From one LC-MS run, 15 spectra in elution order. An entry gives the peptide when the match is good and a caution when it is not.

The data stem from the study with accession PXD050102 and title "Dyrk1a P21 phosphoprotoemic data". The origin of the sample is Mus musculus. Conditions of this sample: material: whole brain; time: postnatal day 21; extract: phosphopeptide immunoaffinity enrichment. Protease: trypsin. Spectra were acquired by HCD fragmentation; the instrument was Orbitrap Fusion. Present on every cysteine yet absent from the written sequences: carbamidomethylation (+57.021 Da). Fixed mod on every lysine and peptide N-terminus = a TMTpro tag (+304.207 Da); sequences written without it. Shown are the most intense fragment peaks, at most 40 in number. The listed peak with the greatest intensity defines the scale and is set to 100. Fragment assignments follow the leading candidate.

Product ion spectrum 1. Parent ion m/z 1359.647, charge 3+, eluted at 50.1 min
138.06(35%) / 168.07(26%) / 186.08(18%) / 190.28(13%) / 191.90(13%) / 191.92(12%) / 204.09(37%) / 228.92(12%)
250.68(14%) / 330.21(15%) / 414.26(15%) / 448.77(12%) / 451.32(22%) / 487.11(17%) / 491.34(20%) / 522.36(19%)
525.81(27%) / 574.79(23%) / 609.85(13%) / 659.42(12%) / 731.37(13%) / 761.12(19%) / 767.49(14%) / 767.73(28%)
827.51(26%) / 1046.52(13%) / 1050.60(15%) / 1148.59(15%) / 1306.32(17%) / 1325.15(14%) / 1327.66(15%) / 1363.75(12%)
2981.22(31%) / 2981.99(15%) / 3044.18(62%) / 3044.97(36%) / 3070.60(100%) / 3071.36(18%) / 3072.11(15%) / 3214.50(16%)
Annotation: 451.32 is y1, 522.36 is y2, 659.42 is y3, 330.21 is y3^2+, 827.51 is y5, 414.26 is y5^2+, 1148.59 is y8, 574.79 is y8^2+, 448.77 is y6-98^2+, 1050.60 is y8-98, 525.81 is y8-98^2+, 609.85 is y10-98^2+
Hits: {"N(deam)RPETSLNQSNVTTEDM(ox)YTNGSPAPGS(ph)PAHAK": 0.35, "NRPETSLN(deam)QSNVTTEDM(ox)YTNGSPAPGS(ph)PAHAK": 0.10, "NRPETSLNQSN(deam)VTTEDM(ox)YTNGSPAPGS(ph)PAHAK": 0.10, "NRPETSLNQSNVTTEDM(ox)YTN(deam)GSPAPGS(ph)PAHAK": 0.10}
Precursor neutral mass: 4075.919 Da

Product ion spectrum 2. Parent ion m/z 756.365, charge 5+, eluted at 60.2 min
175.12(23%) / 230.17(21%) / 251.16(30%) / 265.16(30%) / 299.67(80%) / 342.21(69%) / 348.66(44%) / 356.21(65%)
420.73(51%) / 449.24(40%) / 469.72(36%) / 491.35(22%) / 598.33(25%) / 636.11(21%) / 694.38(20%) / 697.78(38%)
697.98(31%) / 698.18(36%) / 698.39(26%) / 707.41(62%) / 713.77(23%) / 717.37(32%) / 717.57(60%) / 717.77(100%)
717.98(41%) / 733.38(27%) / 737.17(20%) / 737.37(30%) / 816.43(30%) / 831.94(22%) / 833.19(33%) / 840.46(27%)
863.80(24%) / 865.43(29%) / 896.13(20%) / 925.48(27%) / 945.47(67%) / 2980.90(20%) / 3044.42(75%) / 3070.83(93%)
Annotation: 175.12 is y1, 733.38 is y6, 945.47 is y8, 865.43 is y13^2+, 348.66 is b3^2+, 469.72 is b5^2+, 816.43 is y13-98^2+, 598.33 is b3-98, 299.67 is b3-98^2+, 356.21 is b4-98^2+, 840.46 is b5-98, 420.73 is b5-98^2+, 449.24 is b6-98^2+
Hits: {"S(ph)HSLEGPSKGS(ph)VNGGKAS(ph)PDESQTLR": 0.30, "S(ph)HSLEGPS(ph)KGSVNGGKAS(ph)PDESQTLR": 0.30, "SHS(ph)LEGPSKGS(ph)VNGGKAS(ph)PDESQTLR": 0.15, "SHS(ph)LEGPS(ph)KGSVNGGKAS(ph)PDESQTLR": 0.15}
Protein: Disks large-associated protein 1 (Dlgap1, Q9D415)
Precursor neutral mass: 3776.789 Da

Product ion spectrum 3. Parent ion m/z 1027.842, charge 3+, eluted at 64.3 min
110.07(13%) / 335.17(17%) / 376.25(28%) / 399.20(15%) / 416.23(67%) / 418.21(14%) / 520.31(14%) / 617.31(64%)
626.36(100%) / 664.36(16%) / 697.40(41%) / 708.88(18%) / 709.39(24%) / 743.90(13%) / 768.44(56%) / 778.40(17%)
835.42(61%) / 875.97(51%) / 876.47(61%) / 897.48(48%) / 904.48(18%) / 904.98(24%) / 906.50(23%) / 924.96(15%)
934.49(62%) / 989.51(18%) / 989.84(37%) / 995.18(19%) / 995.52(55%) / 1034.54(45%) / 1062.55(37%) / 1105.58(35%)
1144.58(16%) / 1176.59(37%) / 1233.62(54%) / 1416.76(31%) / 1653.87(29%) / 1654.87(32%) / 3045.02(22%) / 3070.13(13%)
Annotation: 416.23 is y4, 626.36 is y6, 697.40 is y7, 768.44 is y8, 897.48 is y9, 1034.54 is y10, 1105.58 is y11, 1416.76 is y14, 708.88 is y14^2+, 924.96 is y18^2+, 376.25 is b1, 520.31 is b3, 664.36 is b5, 778.40 is b7, 835.42 is b8, 934.49 is b9, 1062.55 is b10, 1176.59 is b11, 1233.62 is b12, 399.20 is y4-17, 1653.87 is y17-98, 875.97 is y18-98^2+, 904.48 is y19-98^2+, 906.50 is a9, 995.18 is parent-98^3+, 110.07 is immonium H, 709.39 is y14^2+ iso1, 876.47 is y18-98^2+ iso1, 904.98 is y19-98^2+ iso1, 995.52 is parent-98^3+ iso1, 1654.87 is y17-98 iso1
Hits: {"AGSGSGGGVQNGPPAS(ph)PTLAHEAAPLPSGR": 0.99}
Modifications: phosphorylation on S16
Theoretical neutral mass: 3080.5001 Da
Backbone bonds with an ion: 17 of 29
Protein: MAP/microtubule affinity-regulating kinase 4 (Mark4, Q8CIP4)
Precursor neutral mass: 3080.504 Da

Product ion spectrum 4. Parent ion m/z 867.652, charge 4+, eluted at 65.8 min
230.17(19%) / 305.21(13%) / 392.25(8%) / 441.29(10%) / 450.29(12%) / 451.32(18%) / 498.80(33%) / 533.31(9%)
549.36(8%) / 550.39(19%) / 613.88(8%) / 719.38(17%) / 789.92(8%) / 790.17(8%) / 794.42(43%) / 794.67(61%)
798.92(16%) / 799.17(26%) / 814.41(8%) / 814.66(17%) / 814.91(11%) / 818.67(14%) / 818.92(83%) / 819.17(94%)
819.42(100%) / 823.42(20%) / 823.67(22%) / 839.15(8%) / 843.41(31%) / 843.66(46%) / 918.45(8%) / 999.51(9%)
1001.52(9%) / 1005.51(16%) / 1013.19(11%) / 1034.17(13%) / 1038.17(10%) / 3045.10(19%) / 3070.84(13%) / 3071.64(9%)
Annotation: 451.32 is y1, 550.39 is y2, 549.36 is y4^2+, 613.88 is y5^2+, 819.42 is y8^2+, 392.25 is b1, 441.29 is b3^2+, 918.45 is y10-98^2+, 305.21 is cleaved tag
Hits: {"SGKNS(ph)QEDS(ph)EDS(ph)EEKDVK": 0.80}
Precursor neutral mass: 3466.579 Da

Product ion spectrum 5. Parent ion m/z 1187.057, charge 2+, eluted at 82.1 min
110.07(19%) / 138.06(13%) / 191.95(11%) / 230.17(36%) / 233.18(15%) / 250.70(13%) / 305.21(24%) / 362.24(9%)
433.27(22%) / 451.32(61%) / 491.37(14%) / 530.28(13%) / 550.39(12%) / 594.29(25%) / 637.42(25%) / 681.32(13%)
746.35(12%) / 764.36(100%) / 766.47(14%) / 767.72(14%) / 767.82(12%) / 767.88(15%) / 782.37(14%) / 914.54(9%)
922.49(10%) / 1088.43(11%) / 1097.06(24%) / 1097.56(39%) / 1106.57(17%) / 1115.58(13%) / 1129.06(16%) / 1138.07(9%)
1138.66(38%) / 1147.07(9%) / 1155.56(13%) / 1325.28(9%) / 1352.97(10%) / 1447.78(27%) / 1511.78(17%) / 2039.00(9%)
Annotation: 451.32 is y1, 550.39 is y2, 637.42 is y3, 766.47 is y4, 1511.78 is y10, 362.24 is b1, 433.27 is b2, 1447.78 is y10-64, 305.21 is cleaved tag
Hits: {"GACST(ph)PEM(ox)PQFESVK at M+1": 0.65, "GACS(ph)TPEM(ox)PQFESVK at M+1": 0.30}
Protein: Band 4.1-like protein 1 (Epb41l1, Q9Z2H5)
Precursor neutral mass: 2372.099 Da (M+1 peak)

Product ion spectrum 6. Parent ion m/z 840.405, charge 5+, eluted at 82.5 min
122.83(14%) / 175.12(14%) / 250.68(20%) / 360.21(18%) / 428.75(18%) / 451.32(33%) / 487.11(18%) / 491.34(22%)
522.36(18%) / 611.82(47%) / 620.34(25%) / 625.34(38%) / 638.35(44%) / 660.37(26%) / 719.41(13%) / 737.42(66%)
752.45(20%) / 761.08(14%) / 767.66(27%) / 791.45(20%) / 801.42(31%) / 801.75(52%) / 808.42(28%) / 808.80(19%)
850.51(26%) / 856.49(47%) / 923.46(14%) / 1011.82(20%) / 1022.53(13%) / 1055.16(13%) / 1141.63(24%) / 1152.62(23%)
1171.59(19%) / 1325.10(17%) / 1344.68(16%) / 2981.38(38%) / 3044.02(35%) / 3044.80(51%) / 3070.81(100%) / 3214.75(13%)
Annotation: 175.12 is y1, 660.37 is y6, 856.49 is y8, 428.75 is y8^2+, 1141.63 is y11, 638.35 is b3, 737.42 is b4, 850.51 is b5, 620.34 is b3-18, 719.41 is b4-18
Hits: {"MTTVLSESSGPSNASHSSSRESHLS(ph)NGLDPVAETAIR at M+2": 0.05, "MTTVLS(ph)ESSGPSNASHSSSRESHLSN(deam)GLDPVAETAIR at M+1": 0.05, "MTTVLSES(ph)SGPSNASHSSSRESHLSNGLDPVAETAIR at M+2": 0.05, "MTTVLSESS(ph)GPSNASHSSSRESHLSNGLDPVAETAIR at M+2": 0.05}
Precursor neutral mass: 4196.989 Da (M+2 peak)

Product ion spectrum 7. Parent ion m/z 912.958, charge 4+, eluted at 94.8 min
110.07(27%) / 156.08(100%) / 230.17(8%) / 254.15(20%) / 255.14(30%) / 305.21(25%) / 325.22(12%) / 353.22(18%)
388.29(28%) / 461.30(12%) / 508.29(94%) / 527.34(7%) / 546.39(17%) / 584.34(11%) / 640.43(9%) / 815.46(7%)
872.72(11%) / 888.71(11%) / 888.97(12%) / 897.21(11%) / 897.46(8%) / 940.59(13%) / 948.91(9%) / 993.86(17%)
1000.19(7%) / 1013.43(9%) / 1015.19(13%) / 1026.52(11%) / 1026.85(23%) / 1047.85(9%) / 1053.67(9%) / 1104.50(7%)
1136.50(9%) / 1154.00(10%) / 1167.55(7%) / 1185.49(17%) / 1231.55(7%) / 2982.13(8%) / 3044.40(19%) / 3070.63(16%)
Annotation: 156.08 is y1, 255.14 is y2, 508.29 is y5, 940.59 is y6, 1053.67 is y7, 527.34 is y7^2+, 640.43 is y9^2+, 1231.55 is b8, 1185.49 is b17^2+, 1047.85 is b21^3+, 1167.55 is b8-64, 1136.50 is b17-98^2+, 584.34 is a3, 254.15 is PGV internal, 353.22 is PGVV internal, 546.39 is LK internal, 110.07 is immonium H, 305.21 is cleaved tag
Hits: {"GSYM(ox)EVEDNRS(ph)QVETEDLILKPGVVH": 0.55, "GSYM(ox)EVEDNRSQVET(ph)EDLILKPGVVH": 0.30}
Protein: Aquaporin-4 (Aqp4, P55088)
Precursor neutral mass: 3647.803 Da

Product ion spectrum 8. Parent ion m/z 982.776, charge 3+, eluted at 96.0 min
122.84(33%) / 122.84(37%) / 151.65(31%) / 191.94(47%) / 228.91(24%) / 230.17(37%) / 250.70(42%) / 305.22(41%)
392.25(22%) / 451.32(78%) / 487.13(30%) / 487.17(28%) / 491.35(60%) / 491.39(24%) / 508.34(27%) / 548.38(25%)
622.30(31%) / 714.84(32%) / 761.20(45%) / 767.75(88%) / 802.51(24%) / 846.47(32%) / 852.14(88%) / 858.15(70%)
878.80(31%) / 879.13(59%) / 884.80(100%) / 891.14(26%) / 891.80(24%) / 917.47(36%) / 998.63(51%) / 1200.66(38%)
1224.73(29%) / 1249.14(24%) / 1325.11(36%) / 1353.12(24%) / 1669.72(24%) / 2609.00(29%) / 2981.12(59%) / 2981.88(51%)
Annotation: 451.32 is y1, 802.51 is y4, 998.63 is y6, 1224.73 is y8, 392.25 is b1, 622.30 is b3, 305.22 is cleaved tag
Hits: {"SDDS(ph)KS(ph)S(ph)S(ph)PEPVTHLK": 0.85}
Modifications: phosphorylation on S4, phosphorylation on S6, phosphorylation on S7 and phosphorylation on S8
Theoretical neutral mass: 2945.3085 Da
Backbone bonds with an ion: 6 of 15
Protein: Rho GTPase-activating protein 1 (Arhgap1, Q5FWK3)
Precursor neutral mass: 2945.306 Da

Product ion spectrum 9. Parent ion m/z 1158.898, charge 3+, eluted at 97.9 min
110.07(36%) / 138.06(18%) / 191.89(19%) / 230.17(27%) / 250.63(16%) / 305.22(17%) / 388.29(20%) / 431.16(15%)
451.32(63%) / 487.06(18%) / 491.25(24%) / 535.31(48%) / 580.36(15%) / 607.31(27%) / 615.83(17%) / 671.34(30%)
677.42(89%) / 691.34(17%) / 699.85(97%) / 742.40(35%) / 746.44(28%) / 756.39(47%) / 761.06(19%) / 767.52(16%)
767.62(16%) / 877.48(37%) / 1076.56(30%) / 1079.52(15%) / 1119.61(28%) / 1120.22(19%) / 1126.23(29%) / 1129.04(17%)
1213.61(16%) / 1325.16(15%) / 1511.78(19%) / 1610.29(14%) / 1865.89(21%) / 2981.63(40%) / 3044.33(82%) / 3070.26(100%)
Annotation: 451.32 is y1, 580.36 is y2, 677.42 is y3, 535.31 is b2, 1076.56 is b8, 1213.61 is b9, 607.31 is b9^2+, 671.34 is b10^2+, 699.85 is b11^2+, 1511.78 is b12, 756.39 is b12^2+, 1079.52 is b18^2+, 1129.04 is b19^2+, 746.44 is y4-98, 877.48 is y5-98, 1119.61 is y7-98, 691.34 is b11-17^2+, 431.16 is PSMD internal, 110.07 is immonium H, 305.22 is cleaved tag
Hits: {"TEPGTATNHQGLPSMDSEVLEMS(ph)PEK at M+1": 0.99}
Modifications: phosphorylation on S23
Theoretical neutral mass: 3472.6388 Da
Backbone bonds with an ion: 11 of 25
Protein: UBX domain-containing protein 7 (Ubxn7, Q6P5G6)
Precursor neutral mass: 3473.672 Da (M+1 peak)

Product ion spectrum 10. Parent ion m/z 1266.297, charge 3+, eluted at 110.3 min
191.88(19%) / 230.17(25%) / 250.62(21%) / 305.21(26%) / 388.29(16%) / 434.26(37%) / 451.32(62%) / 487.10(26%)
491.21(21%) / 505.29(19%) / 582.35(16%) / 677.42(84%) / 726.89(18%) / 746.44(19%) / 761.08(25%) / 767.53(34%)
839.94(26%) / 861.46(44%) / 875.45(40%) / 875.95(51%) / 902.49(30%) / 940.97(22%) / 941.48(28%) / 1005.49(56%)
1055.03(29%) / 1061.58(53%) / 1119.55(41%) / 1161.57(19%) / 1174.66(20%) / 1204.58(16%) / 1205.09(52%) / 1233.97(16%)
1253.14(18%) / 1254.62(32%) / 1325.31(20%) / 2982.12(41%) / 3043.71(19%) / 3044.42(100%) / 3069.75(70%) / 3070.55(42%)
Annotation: 451.32 is y1, 677.42 is y3, 434.26 is b1, 505.29 is b2, 582.35 is b5^2+, 726.89 is b7^2+, 839.94 is b9^2+, 875.45 is b10^2+, 940.97 is b11^2+, 1005.49 is b12^2+, 1055.03 is b13^2+, 1119.55 is b14^2+, 746.44 is y4-18, 861.46 is y5-18, 1061.58 is y7-98, 1174.66 is y8-98, 1161.57 is b15-17^2+, 1204.58 is b16-18^2+, 305.21 is cleaved tag, 875.95 is b10^2+ iso1, 941.48 is b11^2+ iso1
Hits: {"EAPKEECPEAMEVETSVIS(ph)IDSPQ(deam)K": 0.90}
Modifications: phosphorylation on S19 and deamidation on Q24
Theoretical neutral mass: 3795.8657 Da
Backbone bonds with an ion: 12 of 24
Precursor neutral mass: 3795.869 Da

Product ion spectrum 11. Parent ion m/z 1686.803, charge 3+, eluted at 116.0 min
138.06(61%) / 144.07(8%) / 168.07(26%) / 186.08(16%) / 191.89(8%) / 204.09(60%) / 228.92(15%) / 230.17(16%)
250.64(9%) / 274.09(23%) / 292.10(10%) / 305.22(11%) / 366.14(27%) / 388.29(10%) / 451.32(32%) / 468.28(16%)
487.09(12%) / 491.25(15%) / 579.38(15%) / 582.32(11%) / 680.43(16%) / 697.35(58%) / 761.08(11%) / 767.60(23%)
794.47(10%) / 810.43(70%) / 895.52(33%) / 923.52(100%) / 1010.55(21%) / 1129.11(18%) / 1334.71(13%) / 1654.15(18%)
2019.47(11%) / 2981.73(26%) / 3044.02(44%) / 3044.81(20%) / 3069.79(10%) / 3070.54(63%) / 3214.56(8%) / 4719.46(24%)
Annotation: 451.32 is y1, 579.38 is y2, 680.43 is y3, 794.47 is y4, 895.52 is y5, 1010.55 is y6, 468.28 is b1, 582.32 is b2, 697.35 is b3, 810.43 is b4, 923.52 is b5, 1129.11 is b15^2+, 305.22 is cleaved tag
Hits: {"YNDLIPAESSSLTEKPSEISDSQGSDS(ph)EYEVDTNTQK at M+2": 0.20, "YNDLIPAESSSLTEKPSEISDSQGS(ph)DSEYEVDTNTQK at M+2": 0.15, "YNDLIPAESSSLTEKPSEIS(ph)DSQGSDSEYEVDTNTQK at M+2": 0.15, "YNDLIPAESSSLTEKPSEISDS(ph)QGSDSEYEVDTNTQK at M+2": 0.15}
Precursor neutral mass: 5057.387 Da (M+2 peak)

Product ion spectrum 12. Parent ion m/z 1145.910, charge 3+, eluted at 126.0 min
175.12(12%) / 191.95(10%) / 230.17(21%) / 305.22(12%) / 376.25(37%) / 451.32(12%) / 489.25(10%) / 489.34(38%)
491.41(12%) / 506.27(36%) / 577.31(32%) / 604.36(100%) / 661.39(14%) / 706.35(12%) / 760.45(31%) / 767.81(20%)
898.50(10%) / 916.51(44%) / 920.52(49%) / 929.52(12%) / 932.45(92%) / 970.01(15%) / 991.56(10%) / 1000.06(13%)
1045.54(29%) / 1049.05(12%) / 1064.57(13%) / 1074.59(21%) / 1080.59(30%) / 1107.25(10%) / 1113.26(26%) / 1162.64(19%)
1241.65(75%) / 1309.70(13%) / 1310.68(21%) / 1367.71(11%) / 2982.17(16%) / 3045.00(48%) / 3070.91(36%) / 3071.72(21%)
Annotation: 175.12 is y1, 506.27 is y4, 577.31 is y5, 706.35 is y6, 932.45 is y8, 1045.54 is y9, 1241.65 is y11, 929.52 is y14^2+, 376.25 is b1, 489.34 is b2, 604.36 is b3, 661.39 is b4, 760.45 is b5, 489.25 is y4-17, 1310.68 is y12-18, 920.52 is y14-18^2+, 1064.57 is y17-98^2+, 1162.64 is y19-98^2+, 916.51 is b7-98, 1049.05 is b15-98^2+, 1113.26 is parent-98^3+, 305.22 is cleaved tag
Hits: {"ALN(deam)GVS(ph)SPVS(ph)SNPKSPVLPEEAPFSR": 0.90}
Modifications: deamidation on N3, phosphorylation on S6 and phosphorylation on S10
Theoretical neutral mass: 3434.7021 Da
Backbone bonds with an ion: 13 of 25
Protein: Protein phosphatase 1 regulatory subunit 12C (Ppp1r12c, Q3UMT1)
Precursor neutral mass: 3434.708 Da

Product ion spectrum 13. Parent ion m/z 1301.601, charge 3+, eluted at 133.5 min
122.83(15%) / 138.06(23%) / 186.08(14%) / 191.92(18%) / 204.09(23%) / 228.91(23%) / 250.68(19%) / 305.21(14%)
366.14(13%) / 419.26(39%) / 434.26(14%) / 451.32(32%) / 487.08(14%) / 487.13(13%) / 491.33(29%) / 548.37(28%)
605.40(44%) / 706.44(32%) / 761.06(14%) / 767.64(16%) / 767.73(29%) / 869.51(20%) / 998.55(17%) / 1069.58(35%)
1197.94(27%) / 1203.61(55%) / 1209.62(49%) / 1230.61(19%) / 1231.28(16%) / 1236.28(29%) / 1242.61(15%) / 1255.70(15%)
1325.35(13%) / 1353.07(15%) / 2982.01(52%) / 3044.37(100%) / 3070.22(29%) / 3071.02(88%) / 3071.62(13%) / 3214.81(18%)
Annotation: -
Hits: no peptide assigned
Precursor neutral mass: 3901.781 Da

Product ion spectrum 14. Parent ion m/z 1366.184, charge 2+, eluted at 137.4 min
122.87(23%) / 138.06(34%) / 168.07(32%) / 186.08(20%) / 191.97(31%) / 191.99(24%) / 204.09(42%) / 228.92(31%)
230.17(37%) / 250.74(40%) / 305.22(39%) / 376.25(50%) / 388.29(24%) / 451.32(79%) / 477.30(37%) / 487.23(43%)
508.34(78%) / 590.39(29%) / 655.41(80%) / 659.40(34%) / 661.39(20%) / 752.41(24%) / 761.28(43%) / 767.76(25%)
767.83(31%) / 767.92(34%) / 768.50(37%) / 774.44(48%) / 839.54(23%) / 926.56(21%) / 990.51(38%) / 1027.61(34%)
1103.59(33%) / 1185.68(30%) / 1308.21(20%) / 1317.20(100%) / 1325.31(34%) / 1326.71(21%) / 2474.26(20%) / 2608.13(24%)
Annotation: 451.32 is y1, 508.34 is y2, 655.41 is y3, 768.50 is y4, 839.54 is y5, 926.56 is y6, 1027.61 is y7, 1185.68 is y9, 376.25 is b1, 477.30 is b2, 590.39 is b3, 659.40 is b4-98, 774.44 is b5-98, 990.51 is b7-98, 1103.59 is b8-98, 1317.20 is parent-98^2+, 305.22 is cleaved tag
Hits: {"ATLS(ph)DSEIETN(deam)SATSAIFGK": 0.45, "ATLS(ph)DSEIETNSATSAIFGK at M+1": 0.35, "ATLSDS(ph)EIETNSATSAIFGK at M+1": 0.10}
Protein: MAP kinase-activating death domain protein (Madd, Q80U28)
Precursor neutral mass: 2730.353 Da

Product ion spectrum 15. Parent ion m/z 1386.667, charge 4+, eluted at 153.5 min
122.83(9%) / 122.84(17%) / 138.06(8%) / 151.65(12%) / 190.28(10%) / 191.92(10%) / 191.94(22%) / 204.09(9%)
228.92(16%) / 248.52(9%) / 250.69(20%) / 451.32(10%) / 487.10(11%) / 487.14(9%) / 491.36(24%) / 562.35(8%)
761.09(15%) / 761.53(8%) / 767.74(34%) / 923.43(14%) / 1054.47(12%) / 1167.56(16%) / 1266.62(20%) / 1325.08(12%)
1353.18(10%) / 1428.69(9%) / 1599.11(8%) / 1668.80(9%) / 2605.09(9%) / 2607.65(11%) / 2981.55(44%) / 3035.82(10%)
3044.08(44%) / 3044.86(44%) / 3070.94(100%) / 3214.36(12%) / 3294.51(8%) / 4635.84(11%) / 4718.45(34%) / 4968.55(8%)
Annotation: 451.32 is y1, 923.43 is b6, 1054.47 is b7, 1167.56 is b8, 1266.62 is b9
Hits: {"SESGEEMLVPFQDAPVEVEENTELPDYLPEDES(ph)PTKEQDK at M+1": 0.40, "SESGEEMLVPFQDAPVEVEENTELPDY(ph)LPEDESPTKEQDK at M+1": 0.10, "SESGEEMLVPFQDAPVEVEENTELPDYLPEDESPT(ph)KEQDK at M+1": 0.05, "SESGEEMLVPFQDAPVEVEENT(ph)ELPDYLPEDESPTKEQDK at M+1": 0.05}
Precursor neutral mass: 5542.639 Da (M+1 peak)